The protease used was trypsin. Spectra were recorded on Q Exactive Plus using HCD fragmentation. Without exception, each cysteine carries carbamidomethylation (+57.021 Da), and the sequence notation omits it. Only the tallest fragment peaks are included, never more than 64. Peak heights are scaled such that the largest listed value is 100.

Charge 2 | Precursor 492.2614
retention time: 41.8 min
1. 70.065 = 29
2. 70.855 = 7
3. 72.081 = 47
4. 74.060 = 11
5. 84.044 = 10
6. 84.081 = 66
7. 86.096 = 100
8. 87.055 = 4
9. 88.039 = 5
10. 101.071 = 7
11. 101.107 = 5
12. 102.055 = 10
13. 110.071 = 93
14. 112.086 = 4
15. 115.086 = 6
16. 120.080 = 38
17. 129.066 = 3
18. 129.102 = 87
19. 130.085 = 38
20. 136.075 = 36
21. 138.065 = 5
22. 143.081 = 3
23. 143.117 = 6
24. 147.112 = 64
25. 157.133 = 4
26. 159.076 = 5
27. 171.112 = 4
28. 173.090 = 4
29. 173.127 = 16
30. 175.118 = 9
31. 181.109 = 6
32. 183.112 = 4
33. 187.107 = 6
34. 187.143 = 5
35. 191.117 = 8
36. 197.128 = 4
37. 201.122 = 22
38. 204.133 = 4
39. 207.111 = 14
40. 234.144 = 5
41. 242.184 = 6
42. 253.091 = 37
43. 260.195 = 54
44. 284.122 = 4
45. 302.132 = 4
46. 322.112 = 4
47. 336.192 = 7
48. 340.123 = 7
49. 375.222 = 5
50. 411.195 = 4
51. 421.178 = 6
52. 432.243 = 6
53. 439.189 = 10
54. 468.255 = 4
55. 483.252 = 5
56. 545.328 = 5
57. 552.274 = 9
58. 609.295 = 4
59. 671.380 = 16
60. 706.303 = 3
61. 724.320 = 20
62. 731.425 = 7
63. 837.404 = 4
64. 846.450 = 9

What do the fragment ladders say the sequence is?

Precursor m/z 492.2614, charge 2+, neutral mass 982.508 Da.

Reading from the C-terminal end, the y series starts at water plus a proton (19.018):
y1 147.112: +128.094 = K
y2 260.195: +113.083 = L/I
y3 375.222: +115.027 = a mass that would fit D
y4 432.243: +57.021 = G
y5 545.328: +113.085 = L/I
y? 731.425: +186.097 = a gap (could be W, or S + V, in either order)
y? 846.450: +115.025 = D
Spacing between the final y ion and MH+: 137.07 = H

b ions in order from the N-terminus, measured from a proton (1.007):
b2 253.091: +252.084 = a gap (could be D + H, in either order)
b3 340.123: +87.032 = S
b4 439.189: +99.066 = V
b5 552.274: +113.085 = L/I
b6 609.295: +57.021 = G
b7 724.320: +115.025 = a mass that would fit D
b8 837.404: +113.084 = L/I
From the final b ion to the full peptide (MH+, water subtracted): 128.10 = K

From these steps alone: HDSVLG(115.025 Da)LK. Each L may be isoleucine.

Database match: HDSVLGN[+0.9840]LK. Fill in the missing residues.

N[+0.9840] weighs 115.027, for the gap of 115.025.
The peptide's calculated mass is 982.508 Da.

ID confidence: high
Fragment matches:
- 147.112: y1
- 260.195: y2
- 375.222: y3
- 432.243: y4
- 545.328: y5
- 731.425: y7
- 846.450: y8
- 253.091: b2
- 340.123: b3
- 439.189: b4
- 552.274: b5
- 609.295: b6
- 724.320: b7
- 837.404: b8
- 129.102: y1-H2O
- 130.085: y1-NH3
- 242.184: y2-H2O
- 322.112: b3-H2O
- 421.178: b4-H2O
- 411.195: a4
- 483.252: p-H2O++
- 143.117: int LG-CO
- 171.112: int LG
- 187.107: int SV
- 284.122: int DSV-H2O
- 302.132: int DSV
- 72.081: immonium V
- 84.081: immonium K-NH3
- 86.096: immonium L/I
- 88.039: immonium D
- 101.107: immonium K
- 110.071: immonium H